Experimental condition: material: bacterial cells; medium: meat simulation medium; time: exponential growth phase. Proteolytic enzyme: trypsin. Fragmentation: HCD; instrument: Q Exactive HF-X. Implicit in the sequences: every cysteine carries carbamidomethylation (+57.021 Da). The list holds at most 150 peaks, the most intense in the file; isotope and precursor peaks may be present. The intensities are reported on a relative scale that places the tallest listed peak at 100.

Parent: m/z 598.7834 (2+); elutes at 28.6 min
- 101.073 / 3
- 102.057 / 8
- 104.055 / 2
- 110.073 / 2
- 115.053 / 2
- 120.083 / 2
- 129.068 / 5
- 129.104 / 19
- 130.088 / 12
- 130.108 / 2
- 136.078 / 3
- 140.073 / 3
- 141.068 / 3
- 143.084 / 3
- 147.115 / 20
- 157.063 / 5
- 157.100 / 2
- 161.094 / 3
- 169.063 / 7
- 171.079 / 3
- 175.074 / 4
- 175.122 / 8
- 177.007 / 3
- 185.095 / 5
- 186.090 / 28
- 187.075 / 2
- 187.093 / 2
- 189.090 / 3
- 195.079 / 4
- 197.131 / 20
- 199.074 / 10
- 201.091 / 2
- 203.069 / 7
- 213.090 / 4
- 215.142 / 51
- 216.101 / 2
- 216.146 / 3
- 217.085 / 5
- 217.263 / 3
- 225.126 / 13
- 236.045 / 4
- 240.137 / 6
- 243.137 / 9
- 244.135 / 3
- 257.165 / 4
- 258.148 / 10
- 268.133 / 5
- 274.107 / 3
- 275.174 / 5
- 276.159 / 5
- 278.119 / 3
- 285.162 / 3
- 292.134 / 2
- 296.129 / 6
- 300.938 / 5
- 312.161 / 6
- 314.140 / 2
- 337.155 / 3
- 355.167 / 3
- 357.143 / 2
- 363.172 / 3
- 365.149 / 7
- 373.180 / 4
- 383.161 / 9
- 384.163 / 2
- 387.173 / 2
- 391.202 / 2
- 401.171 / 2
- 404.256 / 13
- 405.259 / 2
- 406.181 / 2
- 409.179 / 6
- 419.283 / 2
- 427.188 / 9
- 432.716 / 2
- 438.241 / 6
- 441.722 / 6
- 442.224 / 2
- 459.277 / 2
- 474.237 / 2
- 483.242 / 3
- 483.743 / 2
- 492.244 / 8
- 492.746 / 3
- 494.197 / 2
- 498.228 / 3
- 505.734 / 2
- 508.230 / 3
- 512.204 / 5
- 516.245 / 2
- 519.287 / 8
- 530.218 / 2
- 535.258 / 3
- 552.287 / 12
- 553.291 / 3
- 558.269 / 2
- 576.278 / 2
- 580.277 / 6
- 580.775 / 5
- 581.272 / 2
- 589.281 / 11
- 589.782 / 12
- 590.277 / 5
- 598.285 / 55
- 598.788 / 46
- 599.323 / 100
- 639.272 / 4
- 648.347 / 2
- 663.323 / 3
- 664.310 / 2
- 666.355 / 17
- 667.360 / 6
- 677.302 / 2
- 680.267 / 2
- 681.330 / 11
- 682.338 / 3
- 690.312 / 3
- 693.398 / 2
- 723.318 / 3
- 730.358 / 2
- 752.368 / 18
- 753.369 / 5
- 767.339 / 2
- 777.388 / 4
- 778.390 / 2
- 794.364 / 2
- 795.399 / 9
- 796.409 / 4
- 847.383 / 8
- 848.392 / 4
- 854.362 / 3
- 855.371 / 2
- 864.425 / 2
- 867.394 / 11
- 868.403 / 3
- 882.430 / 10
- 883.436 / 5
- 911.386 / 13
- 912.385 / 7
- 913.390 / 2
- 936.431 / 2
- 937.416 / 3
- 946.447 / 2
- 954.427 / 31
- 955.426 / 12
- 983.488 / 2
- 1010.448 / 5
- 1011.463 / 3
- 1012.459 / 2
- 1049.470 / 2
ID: ELSDAENYQK
Assignment confidence: very high, 99%
Runners-up: none
Molecular formula: C50H77N13O21 | Precursor error: +13.8 ppm | Matched intensity: 36% | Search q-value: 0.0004 | Protein: Single-stranded-DNA-specific exonuclease RecJ (recJ, A0AAW8R8G5) | Species: Carnobacterium divergens | Precursor neutral mass: 1195.552 Da | Residues the ladder does not order: E1-L2
Peak labels: 101.07 -> immonium Q | 102.06 -> a1+ | 129.10 -> y1-H2O+ | 130.09 -> y1-NH3+ | 130.11 -> y1-H2O+ 13C | 136.08 -> immonium Y | 147.12 -> y1+ | 215.14 -> a2+ | 216.15 -> a2+ 13C | 225.13 -> b2-H2O+ | 243.14 -> b2+ | 257.17 -> y2-H2O+ | 258.15 -> y2-NH3+ | 274.11 -> internal-SDA | 275.17 -> y2+ | 312.16 -> b3-H2O+ | 427.19 -> b4-H2O+ | 438.24 -> y3+ | 498.23 -> b5-H2O+ | 535.26 -> y4-NH3+ | 552.29 -> y4+ | 553.29 -> y4+ 13C | 589.78 -> precursor-H2O++ | 598.79 -> precursor++ | 663.32 -> y5-H2O+ | 664.31 -> y5-NH3+ | 681.33 -> y5+ | 682.34 -> y5+ 13C | 752.37 -> y6+ | 753.37 -> y6+ 13C | 867.39 -> y7+ | 868.40 -> y7+ 13C | 954.43 -> y8+ | 955.43 -> y8+ 13C